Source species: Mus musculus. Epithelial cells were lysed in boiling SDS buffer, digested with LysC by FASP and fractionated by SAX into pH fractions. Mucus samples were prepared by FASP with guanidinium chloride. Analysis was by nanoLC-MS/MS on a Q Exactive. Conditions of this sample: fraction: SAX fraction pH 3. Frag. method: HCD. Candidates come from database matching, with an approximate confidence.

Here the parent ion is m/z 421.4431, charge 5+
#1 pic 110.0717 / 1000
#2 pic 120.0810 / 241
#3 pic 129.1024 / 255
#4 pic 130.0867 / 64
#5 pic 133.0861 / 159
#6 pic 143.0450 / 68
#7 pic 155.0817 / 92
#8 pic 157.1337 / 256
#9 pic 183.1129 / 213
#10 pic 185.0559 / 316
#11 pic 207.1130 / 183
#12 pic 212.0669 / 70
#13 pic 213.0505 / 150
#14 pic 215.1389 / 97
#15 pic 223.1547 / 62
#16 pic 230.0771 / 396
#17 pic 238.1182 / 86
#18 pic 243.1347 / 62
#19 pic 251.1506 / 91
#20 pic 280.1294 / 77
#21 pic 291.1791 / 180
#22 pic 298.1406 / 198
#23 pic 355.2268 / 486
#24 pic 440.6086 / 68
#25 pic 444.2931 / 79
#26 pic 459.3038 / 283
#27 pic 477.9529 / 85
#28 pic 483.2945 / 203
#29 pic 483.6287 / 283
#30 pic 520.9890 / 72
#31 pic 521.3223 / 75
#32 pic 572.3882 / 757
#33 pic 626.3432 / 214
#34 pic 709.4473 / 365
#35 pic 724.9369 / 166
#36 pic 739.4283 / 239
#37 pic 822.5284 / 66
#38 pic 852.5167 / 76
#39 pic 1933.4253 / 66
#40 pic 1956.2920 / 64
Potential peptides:
1. DNLEALQRPMLLHLVRGK (90%)
Elemental formula: C92H159N29O25S
Calculated monoisotopic mass: 2102.1783 Da
Precursor mass error: +0.4 ppm
Matched intensity: 62%
Protein: Microsomal triglyceride transfer protein large subunit (Mttp, O08601)
Position in protein: 114-131
Taxon: Mus musculus
Neutral mass: 2102.179 Da
Peak identities:
110.0717: imm. H
129.1024: y1-H2O
130.0867: y1-NH3
212.0669: b2-H2O
213.0505: b2-NH3
215.1389: internal LE-CO
223.1547: internal LH-CO
230.0771: b2
243.1347: internal LE
251.1506: internal LH
355.2268: y6 2+
440.6086: y11 3+
459.3038: y4
483.2945: y12 3+
483.6287: y12 3+ isotope
520.9890: y13 3+
521.3223: y13 3+ isotope
572.3882: y5
709.4473: y6
822.5284: y7